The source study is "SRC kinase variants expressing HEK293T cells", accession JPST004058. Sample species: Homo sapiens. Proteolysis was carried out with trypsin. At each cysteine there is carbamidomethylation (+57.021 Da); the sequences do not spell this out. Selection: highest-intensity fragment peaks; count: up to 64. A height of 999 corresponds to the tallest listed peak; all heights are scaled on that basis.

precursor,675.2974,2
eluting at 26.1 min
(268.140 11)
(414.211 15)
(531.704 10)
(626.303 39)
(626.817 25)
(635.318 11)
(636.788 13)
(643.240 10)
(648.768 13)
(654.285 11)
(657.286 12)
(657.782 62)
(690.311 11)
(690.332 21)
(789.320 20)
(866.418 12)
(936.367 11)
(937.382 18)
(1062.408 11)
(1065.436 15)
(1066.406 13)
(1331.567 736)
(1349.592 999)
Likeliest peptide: QREFEEY(+79.97)IR
Confidence: very likely, 90%
Other contenders: n/a
Mods: phosphorylation on Y7 | Precursor mass error: -0.8 ppm | Share of listed intensity explained: 53% | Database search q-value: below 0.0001 | Species: Homo sapiens | Order not shown by the fragments: Q1-R2, E5-Y7, I8-R9
Ions assigned: [(789.320, "y5"), (1065.436, "y7"), (414.211, "b3"), (1062.408, "b7"), (531.704, "b7^2"), (268.140, "b2-NH3"), (626.303, "parent-H3PO4^2"), (1349.592, "parent")]